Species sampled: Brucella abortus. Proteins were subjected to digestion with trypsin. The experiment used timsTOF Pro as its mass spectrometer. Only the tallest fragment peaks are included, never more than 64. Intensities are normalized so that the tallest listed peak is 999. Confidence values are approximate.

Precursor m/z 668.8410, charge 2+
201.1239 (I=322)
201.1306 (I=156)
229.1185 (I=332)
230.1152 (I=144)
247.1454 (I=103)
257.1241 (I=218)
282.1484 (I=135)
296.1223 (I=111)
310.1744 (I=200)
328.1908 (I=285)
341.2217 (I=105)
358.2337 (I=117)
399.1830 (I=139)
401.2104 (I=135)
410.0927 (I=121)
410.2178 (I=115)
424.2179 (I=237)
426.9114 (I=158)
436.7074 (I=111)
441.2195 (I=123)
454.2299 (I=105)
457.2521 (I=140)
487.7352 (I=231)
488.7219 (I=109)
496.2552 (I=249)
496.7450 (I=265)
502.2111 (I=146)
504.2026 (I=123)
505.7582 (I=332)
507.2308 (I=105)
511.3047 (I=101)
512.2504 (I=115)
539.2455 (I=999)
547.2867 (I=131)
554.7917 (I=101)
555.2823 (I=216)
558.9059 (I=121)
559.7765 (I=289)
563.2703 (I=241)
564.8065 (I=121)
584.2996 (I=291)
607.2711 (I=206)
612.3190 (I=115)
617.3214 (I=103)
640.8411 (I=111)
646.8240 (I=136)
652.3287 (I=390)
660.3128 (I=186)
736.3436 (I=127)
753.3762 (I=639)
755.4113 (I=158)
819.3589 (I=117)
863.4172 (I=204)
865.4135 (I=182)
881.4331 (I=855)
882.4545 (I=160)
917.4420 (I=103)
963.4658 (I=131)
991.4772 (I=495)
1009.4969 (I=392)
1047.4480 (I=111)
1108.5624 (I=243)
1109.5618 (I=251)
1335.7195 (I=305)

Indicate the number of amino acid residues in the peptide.
The peptide is 11 residues long.

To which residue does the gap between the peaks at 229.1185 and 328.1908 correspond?
The spacing of 99.0723 matches valine (V), whose residue mass is 99.0684.

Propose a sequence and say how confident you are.
DIVQQTLDNYK (confidence 0.99)

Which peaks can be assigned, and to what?
201.1239 = a2 | 229.1185 = b2 | 230.1152 = int(QT) | 257.1241 = int(QQ) | 310.1744 = y2 | 328.1908 = b3 | 424.2179 = y3 | 441.2195 = y7^2 | 496.2552 = y8-H2O^2 | 496.7450 = y8-NH3^2 | 539.2455 = y4 | 554.7917 = y9^2 | 584.2996 = b5 | 652.3287 = y5 | 736.3436 = y6-NH3 | 753.3762 = y6 | 863.4172 = y7-H2O | 881.4331 = y7 | 991.4772 = y8-H2O | 1009.4969 = y8 | 1108.5624 = y9 | 1109.5618 = y9 iso1